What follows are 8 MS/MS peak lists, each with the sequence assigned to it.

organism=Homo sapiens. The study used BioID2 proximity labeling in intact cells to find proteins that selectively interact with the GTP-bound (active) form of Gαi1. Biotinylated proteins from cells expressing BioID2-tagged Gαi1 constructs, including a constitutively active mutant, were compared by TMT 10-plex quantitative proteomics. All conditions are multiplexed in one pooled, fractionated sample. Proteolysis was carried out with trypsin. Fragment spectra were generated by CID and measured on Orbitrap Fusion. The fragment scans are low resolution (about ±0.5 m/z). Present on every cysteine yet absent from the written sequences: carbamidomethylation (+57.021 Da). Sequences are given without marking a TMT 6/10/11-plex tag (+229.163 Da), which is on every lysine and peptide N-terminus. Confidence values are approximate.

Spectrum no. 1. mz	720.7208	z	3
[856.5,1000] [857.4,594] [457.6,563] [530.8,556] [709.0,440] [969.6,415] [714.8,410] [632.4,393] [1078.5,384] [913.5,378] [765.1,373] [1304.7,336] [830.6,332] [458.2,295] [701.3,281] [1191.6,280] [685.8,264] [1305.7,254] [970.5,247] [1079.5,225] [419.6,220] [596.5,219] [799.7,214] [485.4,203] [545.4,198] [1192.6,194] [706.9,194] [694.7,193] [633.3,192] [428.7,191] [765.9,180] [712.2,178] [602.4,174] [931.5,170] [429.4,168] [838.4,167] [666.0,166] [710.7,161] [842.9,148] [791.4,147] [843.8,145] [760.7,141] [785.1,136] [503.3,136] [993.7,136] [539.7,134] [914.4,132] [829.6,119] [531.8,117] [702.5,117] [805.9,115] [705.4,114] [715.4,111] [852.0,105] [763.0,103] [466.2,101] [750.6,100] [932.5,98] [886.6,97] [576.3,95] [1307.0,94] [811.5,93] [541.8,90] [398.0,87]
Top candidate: TGDVVETFILHSSSPSVR (99%)
Assignments:
ion	m/z
y_8	856.5
y_8 isotope	857.4
y_9	969.6
precursor-H2O³⁺	714.8
y_6	632.4
b_8	1078.5
b_7-H2O	913.5
b_12²⁺	765.1
b_10	1304.7
b_6	830.6
y_4	458.2
b_5 or y_7-H2O	701.3
b_9	1191.6
b_10 isotope	1305.7
y_9 isotope	970.5
b_8 isotope	1079.5
b_9²⁺	596.5
y_9²⁺ or b_3-H2O	485.4
y_5	545.4
b_9 isotope	1192.6
y_6 isotope	633.3
b_4	602.4
b_7	931.5
y_8-H2O	838.4
y_12²⁺	666.0
b_3	503.3
b_17²⁺	993.7
b_7-H2O isotope	914.4
y_15²⁺	829.6
b_14²⁺	852.0
b_7 isotope	932.5
y_10²⁺	541.8

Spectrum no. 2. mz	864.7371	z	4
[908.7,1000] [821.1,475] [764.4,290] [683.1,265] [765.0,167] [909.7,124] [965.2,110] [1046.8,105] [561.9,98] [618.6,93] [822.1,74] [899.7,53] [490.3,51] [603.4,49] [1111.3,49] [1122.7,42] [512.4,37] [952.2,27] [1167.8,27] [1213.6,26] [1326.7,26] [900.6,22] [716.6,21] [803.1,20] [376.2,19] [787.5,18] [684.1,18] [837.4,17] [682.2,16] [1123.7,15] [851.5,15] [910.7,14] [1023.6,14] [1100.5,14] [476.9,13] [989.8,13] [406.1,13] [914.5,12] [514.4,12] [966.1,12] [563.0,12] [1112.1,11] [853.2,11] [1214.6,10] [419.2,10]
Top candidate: GVQPLLDAVLEYLPNPSEVQNYAILNK (99%)
Assignments:
ion	m/z
y_14²⁺	908.7
b_13²⁺	821.1
b_12²⁺	764.4
b_11²⁺	683.1
y_15²⁺	965.2
y_16²⁺	1046.8
b_9²⁺	561.9
b_10²⁺	618.6
y_14-H2O²⁺	899.7
y_2	490.3
y_3	603.4
y_17²⁺	1111.3
b_9	1122.7
b_8²⁺	512.4
y_18²⁺	1167.8
y_4	716.6
y_12²⁺	803.1
b_9 isotope	1123.7
b_8	1023.6
b_3	514.4

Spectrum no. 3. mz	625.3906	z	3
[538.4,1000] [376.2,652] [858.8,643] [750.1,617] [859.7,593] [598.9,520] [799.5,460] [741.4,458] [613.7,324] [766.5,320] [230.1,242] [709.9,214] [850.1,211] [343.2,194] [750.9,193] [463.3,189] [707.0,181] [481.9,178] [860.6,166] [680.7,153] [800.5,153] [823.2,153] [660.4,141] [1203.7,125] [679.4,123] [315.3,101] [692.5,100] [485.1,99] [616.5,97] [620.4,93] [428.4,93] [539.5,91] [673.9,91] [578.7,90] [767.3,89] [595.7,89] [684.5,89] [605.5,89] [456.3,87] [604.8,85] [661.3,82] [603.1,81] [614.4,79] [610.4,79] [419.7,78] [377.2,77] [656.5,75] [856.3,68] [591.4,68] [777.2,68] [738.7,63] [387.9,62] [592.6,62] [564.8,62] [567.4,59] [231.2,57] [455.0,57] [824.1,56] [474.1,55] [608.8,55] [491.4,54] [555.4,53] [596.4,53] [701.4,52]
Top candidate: LLVEDINKDK (99%)
Assignments:
ion	m/z
y_5²⁺	538.4
y_1	376.2
b_9²⁺	750.1
b_5	799.5
b_9-H2O²⁺ or b_9-NH3²⁺	741.4
y_9²⁺	766.5
y_8²⁺	709.9
b_1	343.2
y_4²⁺	481.9
b_5 isotope	800.5
y_7²⁺	660.4
a_1	315.3
b_8²⁺	692.5
a_2	428.4
y_6²⁺	595.7
b_4	684.5
b_2	456.3
y_1 isotope	377.2
a_4	656.5
y_2	491.4
b_3	555.4

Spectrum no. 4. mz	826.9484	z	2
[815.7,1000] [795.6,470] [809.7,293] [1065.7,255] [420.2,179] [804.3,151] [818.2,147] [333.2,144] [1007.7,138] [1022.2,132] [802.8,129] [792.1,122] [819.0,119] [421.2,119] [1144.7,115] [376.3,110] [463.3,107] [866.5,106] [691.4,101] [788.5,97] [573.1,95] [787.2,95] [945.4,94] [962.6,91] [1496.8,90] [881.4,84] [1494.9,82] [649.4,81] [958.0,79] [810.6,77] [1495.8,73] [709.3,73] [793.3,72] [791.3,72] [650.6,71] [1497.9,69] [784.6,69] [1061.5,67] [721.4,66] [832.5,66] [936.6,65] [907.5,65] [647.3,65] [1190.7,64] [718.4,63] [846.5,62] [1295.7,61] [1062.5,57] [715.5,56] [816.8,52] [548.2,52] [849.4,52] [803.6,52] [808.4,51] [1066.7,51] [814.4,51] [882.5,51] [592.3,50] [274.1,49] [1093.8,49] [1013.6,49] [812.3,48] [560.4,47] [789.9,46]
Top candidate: AGGFEIQEESK (90%)
Assignments:
ion	m/z
b_6	804.3
precursor-H2O²⁺	818.2
y_1	376.3
y_2	463.3
b_5	691.4
y_6-NH3	945.4
y_6	962.6
b_8	1061.5
y_4	721.4
y_5-NH3	832.5
b_9	1190.7
y_9	1295.7
b_8 isotope	1062.5
y_5	849.4
y_3	592.3

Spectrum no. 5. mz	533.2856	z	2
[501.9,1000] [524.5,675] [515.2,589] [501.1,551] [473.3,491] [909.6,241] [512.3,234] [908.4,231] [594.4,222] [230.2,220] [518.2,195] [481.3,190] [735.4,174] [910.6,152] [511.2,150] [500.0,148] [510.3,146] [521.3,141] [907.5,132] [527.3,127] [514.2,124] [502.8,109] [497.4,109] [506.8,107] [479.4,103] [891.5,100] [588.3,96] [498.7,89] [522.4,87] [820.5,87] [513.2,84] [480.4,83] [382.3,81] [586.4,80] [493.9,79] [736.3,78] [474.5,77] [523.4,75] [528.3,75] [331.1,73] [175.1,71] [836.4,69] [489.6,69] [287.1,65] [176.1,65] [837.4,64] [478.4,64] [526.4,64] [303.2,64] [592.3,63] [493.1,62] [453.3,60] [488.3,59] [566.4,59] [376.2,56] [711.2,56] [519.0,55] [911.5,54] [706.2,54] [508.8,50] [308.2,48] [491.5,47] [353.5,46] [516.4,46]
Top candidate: TFGGGGGGAR (90%)
Assignments:
ion	m/z
precursor-H2O²⁺	524.5
y_9	735.4
y_7-NH3	514.2
b_9	891.5
y_8	588.3
b_8	820.5
y_9 isotope	736.3
b_1	331.1
y_1	175.1
b_2	478.4
b_4	592.3

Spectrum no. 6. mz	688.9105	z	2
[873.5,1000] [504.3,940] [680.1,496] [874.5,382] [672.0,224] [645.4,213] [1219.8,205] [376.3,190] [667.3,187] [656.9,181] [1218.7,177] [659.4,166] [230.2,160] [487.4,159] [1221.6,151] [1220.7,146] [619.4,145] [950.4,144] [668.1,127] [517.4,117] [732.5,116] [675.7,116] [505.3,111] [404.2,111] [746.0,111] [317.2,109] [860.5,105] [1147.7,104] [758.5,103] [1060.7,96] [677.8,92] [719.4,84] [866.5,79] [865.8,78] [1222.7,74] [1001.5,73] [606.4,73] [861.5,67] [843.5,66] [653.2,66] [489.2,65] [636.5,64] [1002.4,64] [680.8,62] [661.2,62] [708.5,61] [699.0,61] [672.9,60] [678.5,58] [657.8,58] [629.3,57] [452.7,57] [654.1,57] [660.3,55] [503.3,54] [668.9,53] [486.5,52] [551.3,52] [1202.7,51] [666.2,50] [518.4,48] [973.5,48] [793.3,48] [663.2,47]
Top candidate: SSLQLDQK (99%)
Assignments:
ion	m/z
b_6	873.5
y_2	504.3
precursor-H2O²⁺	680.1
b_6 isotope	874.5
b_4	645.4
y_1 or a_2	376.3
y_6²⁺ or y_2-NH3	487.4
y_3	619.4
b_3	517.4
y_4	732.5
y_2 isotope	505.3
b_2	404.2
b_1	317.2
y_5	860.5
b_5	758.5
y_7	1060.7
b_7	1001.5
y_5 isotope	861.5
y_5-NH3	843.5
b_3 isotope	518.4

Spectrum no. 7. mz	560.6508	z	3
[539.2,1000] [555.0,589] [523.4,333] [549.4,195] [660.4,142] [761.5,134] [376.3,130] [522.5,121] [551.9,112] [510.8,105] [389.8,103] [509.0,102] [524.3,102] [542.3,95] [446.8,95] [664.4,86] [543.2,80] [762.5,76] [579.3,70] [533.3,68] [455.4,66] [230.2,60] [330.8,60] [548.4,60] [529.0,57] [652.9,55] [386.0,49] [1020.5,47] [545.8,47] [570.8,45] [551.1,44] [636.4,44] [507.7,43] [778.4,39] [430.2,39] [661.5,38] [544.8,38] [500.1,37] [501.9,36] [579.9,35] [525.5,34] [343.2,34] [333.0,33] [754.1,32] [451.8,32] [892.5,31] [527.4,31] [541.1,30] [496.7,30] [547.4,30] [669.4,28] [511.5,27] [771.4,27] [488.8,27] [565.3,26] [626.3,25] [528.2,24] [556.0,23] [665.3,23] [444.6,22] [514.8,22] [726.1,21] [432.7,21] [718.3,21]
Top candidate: ISPHNNQHFK (99%)
Assignments:
ion	m/z
precursor-H2O³⁺	555.0
y_2	523.4
y_3	660.4
b_5-NH3	761.5
y_1	376.3
b_7²⁺	510.8
b_5²⁺	389.8
y_6²⁺	509.0
y_2 isotope	524.3
b_6²⁺ or y_9³⁺	446.8
b_4	664.4
b_5-NH3 isotope	762.5
b_9²⁺	652.9
b_7	1020.5
b_5	778.4
b_2	430.2
y_3 isotope	661.5
b_1	343.2
y_5²⁺	451.8
b_6	892.5
b_3	527.4
y_9²⁺	669.4
b_4 isotope	665.3

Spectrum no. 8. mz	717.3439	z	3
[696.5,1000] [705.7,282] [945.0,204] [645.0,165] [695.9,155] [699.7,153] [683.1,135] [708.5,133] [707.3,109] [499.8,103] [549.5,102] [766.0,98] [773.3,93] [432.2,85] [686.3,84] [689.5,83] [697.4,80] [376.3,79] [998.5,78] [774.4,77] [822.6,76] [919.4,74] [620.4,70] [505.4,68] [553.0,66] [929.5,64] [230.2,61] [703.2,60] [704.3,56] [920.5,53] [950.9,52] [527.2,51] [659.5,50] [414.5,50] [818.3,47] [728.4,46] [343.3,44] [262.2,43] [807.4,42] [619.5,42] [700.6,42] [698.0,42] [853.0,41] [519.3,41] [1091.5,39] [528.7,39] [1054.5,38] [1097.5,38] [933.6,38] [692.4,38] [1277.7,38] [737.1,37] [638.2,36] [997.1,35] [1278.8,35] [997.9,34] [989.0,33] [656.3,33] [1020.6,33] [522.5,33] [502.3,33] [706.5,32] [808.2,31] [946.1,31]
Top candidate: TCPANPGAVCADSTSGLSR (90%)
Assignments:
ion	m/z
b_17²⁺	945.0
y_7	707.3
b_8²⁺	499.8
b_9²⁺	549.5
b_13²⁺	766.0
b_5	773.3
y_4	432.2
y_14²⁺	689.5
b_8	998.5
y_10²⁺	527.2
b_4	659.5
y_2	262.2
y_5	519.3
b_9	1097.5
y_5-NH3	502.3